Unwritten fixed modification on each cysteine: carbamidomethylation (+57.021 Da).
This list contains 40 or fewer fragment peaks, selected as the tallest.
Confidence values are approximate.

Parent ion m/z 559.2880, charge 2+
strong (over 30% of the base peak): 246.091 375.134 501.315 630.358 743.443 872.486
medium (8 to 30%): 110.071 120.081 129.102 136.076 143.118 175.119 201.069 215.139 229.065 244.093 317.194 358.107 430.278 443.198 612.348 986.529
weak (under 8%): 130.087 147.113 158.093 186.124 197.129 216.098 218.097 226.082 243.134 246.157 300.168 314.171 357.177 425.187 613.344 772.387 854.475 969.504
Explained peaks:
mz,ion
175.119,y1
246.157,y2
317.194,y3
430.278,y4
501.315,y5
630.358,y6
743.443,y7
872.486,y8
986.529,y9
246.091,b2
375.134,b3
158.093,y1-17
300.168,y3-17
854.475,y8-18
969.504,y9-17
229.065,b2-17
358.107,b3-17
218.097,a2
215.139,int. EI-28
216.098,int. NE-28
226.082,int. NE-18
243.134,int. EI
244.093,int. NE
314.171,int. IQ[Deamidated]A
357.177,int. NEI
Top candidate: MNEIQ[Deamidated]AIAAR
Probability correct: 0.99
Alternatives: none found
Mods: deamidation on Q5; Calculated monoisotopic mass: 1116.5597 Da; Precursor error: +1.5 ppm; Bonds covered: 9 of 9; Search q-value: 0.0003; Species: Homo sapiens; Neutral mass: 1116.561 Da

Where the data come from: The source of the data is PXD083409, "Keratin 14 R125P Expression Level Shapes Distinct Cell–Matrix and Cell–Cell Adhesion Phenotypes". The specimen is from Homo sapiens. Conditions of this sample: material: integrin adhesion complexes from keratinocytes; time: 72 h culture; extract: DTBP-crosslinked integrin adhesion complex isolation, in-gel trypsin digestion. Digestion was done with trypsin. Acquisition instrument: Q Exactive HF.